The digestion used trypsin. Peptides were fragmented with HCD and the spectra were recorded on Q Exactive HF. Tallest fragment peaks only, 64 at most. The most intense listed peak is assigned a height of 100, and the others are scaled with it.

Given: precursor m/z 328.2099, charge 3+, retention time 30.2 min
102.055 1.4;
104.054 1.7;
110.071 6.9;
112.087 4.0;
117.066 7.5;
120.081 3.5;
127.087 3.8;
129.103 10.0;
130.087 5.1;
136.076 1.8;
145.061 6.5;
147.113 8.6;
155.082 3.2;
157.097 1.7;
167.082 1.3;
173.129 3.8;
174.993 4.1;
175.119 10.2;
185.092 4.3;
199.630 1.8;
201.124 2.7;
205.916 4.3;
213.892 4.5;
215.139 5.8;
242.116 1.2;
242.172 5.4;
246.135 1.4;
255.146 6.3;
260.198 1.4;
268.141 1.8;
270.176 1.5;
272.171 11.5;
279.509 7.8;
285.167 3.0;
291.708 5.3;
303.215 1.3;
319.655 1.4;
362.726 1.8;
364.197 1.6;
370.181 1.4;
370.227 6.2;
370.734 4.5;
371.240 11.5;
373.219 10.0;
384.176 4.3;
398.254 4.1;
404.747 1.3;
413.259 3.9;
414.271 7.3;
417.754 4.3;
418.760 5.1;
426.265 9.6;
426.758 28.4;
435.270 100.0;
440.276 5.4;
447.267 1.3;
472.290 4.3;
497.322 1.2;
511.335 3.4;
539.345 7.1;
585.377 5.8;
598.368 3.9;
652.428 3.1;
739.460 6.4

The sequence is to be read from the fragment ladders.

The precursor at m/z 328.2099, charge 3+, has a neutral mass of 981.608 Da.

Stepping through the y ions from the C-terminus, beginning from water plus a proton (19.018):
y1 175.119: +156.101 = R
y2 272.171: +97.052 = P
y3 373.219: +101.048 = T
y4 472.290: +99.071 = V
y5 585.377: +113.087 = L/I
MH+ minus the last y ion: 397.24 = residues not identified by this step

For the b series, read from the N-terminus and start from a proton (1.007):
b? 398.254: +397.247 = residues not identified by this step
b? 511.335: +113.081 = L/I

Sequence with mass gaps: <gap 397.247>LVTPR. Read L as L or I.

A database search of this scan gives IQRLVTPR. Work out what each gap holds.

Gap 397.247 -> IQR (397.244)
Its calculated mass is 981.608 Da, and the precursor gives 981.608.

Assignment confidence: 99%
What each peak is: 112.087 = imm. R-NH3; 173.129 = VT-CO internal; 175.119 = y1; 199.630 = b3(2+); 201.124 = VT internal; 255.146 = y2-NH3; 272.171 = y2; 285.167 = QR internal; 362.726 = y6-NH3(2+); 371.240 = y6(2+); 373.219 = y3; 398.254 = b3; 426.265 = y7-H2O(2+); 426.758 = y7-NH3(2+); 435.270 = y7(2+); 472.290 = y4; 497.322 = QRLV internal; 511.335 = b4; 585.377 = y5